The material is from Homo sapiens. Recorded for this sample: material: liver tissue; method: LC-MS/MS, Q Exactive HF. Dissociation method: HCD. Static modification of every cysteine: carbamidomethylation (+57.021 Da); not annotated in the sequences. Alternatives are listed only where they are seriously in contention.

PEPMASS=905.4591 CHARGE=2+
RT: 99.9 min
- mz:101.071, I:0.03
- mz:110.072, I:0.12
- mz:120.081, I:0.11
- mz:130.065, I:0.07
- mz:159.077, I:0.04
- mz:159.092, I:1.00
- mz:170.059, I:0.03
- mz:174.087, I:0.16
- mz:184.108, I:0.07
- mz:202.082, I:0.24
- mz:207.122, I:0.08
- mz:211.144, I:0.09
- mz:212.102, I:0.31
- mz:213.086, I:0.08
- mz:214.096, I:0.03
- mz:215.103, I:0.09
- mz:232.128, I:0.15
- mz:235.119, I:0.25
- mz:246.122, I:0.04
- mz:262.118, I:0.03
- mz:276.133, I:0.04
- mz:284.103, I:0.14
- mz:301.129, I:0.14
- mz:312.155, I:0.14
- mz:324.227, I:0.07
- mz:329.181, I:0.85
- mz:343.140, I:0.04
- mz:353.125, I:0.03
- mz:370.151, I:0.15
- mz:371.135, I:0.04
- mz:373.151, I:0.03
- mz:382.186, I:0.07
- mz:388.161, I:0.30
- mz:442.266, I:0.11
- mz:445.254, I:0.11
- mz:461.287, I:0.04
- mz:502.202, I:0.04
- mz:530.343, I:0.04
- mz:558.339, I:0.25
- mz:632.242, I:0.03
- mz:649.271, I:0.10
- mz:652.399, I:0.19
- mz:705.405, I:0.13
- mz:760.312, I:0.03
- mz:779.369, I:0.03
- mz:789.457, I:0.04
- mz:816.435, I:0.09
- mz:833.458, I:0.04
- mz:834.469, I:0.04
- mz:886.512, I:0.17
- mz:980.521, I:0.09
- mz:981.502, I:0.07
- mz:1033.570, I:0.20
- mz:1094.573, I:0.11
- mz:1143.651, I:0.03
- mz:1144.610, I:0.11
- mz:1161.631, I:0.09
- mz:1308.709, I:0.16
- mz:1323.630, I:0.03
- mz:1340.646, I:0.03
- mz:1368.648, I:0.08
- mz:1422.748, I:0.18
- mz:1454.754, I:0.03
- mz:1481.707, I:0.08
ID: NSWNFQFPHPLLPNV (99%)
Matched intensity: 83%
Cleavages seen: 11 of 14
Neutral mass: 1808.904 Da
Order not fixed by the main ion series: N1-S2, P10-L11, N14-V15
Peaks accounted for: 159.092 -> imm W; 329.181 -> y3; 212.102 -> internal PN; 388.161 -> b3; 235.119 -> internal PH; 558.339 -> internal PHPLL; 202.082 -> b2; 1033.570 -> y9; 652.399 -> y6; 1422.748 -> y12; 886.512 -> y8; 1308.709 -> y11; 174.087 -> a2; 370.151 -> b3-H2O; 232.128 -> y2; 301.129 -> internal WN; 312.155 -> y3-NH3; 110.072 -> imm H; 1144.610 -> y10-NH3; 442.266 -> y4; 120.081 -> imm F; 445.254 -> internal PHPL; 649.271 -> b5; 211.144 -> internal PL; 1161.631 -> y10; 215.103 -> y2-NH3; 207.122 -> internal PH-CO; 1368.648 -> b11; 382.186 -> internal FPH; 324.227 -> internal PLL; 184.108 -> internal PN-CO; 276.133 -> internal FQ; 789.457 -> y7; 461.287 -> internal HPLL; 371.135 -> b3-NH3; 502.202 -> b4; 632.242 -> b5-NH3; 760.312 -> b6-NH3; 262.118 -> internal NF; 1340.646 -> a11; 101.071 -> imm Q